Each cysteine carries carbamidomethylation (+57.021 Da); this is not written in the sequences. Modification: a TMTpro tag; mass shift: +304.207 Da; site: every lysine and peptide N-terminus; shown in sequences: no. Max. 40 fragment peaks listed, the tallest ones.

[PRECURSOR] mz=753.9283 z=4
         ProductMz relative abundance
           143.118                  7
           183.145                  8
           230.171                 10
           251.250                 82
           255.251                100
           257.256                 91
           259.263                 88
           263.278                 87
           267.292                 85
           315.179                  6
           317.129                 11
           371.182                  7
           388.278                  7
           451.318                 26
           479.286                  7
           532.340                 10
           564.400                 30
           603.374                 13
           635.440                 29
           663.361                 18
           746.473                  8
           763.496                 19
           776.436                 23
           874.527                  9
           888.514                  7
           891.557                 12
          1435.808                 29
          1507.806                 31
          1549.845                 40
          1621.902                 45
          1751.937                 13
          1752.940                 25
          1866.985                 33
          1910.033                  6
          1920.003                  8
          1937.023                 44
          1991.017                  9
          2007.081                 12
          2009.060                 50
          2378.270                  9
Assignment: GLGADGLDKDAMNAAIQQAIK
Confidence in the match: 99%
PTMs: only the fixed ones
Monoisotopic mass: 3011.6895 Da
Precursor mass error: -1.8 ppm
Matched intensity: 31%
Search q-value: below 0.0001
Matched peaks: y1 +K 451.318, y2 +I 564.400, y3 +A 635.440, y4 +Q 763.496, y5 +Q 891.557, b3 +GLG 532.340, b4 +A 603.374, b7 +DGL 888.514, b11 1621.902, b12 +M 1752.940, b13 +N 1866.985, b15 +AA 2009.060, b18 +IQQ 2378.270, y4-NH3 746.473, y5-NH3 874.527, b14-H2O 1920.003, int AMN 317.129, int DKD 663.361

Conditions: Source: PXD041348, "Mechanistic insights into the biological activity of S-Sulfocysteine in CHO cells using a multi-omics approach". Organism(s): Cricetulus griseus. Sample conditions: run type: fraction series; strain: CHO-K1 GS; material: cells; extract: tryptic peptides, high pH reversed-phase fraction; fraction: fraction 4. Digestion of the proteins employed trypsin. Spectra were acquired on timsTOF Pro.